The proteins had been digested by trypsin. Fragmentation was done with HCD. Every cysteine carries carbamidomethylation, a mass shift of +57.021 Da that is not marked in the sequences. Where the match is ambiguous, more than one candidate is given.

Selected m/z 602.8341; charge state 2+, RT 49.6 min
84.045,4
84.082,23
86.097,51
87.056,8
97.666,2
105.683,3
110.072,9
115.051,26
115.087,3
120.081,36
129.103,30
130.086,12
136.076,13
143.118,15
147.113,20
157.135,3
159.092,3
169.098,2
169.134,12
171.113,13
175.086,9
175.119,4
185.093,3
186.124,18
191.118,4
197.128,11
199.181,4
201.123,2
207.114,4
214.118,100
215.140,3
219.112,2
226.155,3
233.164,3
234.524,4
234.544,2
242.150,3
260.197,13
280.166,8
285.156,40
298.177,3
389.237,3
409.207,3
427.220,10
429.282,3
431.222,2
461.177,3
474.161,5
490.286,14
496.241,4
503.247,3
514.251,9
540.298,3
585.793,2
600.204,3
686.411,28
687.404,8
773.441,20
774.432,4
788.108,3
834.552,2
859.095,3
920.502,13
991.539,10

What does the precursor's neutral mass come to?
Multiplying (m/z − 1.00728) by 2 gives a neutral mass of 1203.654 Da.

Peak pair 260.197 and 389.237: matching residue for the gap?
The match is glutamate (E): gap 129.040, residue mass 129.043.

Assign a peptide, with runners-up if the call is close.
(+43.01)-AVAFSPVTELK (0.99)

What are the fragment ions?
84.045 (imm. E-H2O), 84.082 (imm. K-NH3), 86.097 (imm. L/I), 87.056 (a1), 115.051 (b1), 120.081 (imm. F), 129.103 (y1-H2O), 130.086 (y1-NH3), 143.118 (internal-VA-CO), 147.113 (y1), 169.134 (internal-PV-CO), 171.113 (internal-VA), 185.093 (internal-SP), 186.124 (a2), 191.118 (internal-AF-CO), 197.128 (internal-PV), 201.123 (internal-VT), 214.118 (b2), 219.112 (internal-AF), 260.197 (y2), 280.166 (internal-PVT-H2O), 285.156 (b3), 298.177 (internal-PVT), 389.237 (y3), 427.220 (internal-PVTE), 490.286 (y4), 540.298 (internal-PVTEL), 686.411 (y6), 773.441 (y7), 920.502 (y8), 991.539 (y9)

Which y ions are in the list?
y1, y2, y3, y4, y6, y7, y8 and y9.

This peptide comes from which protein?
ATP-dependent 6-phosphofructokinase, liver type (PFKL, P17858), residues 716 to 726.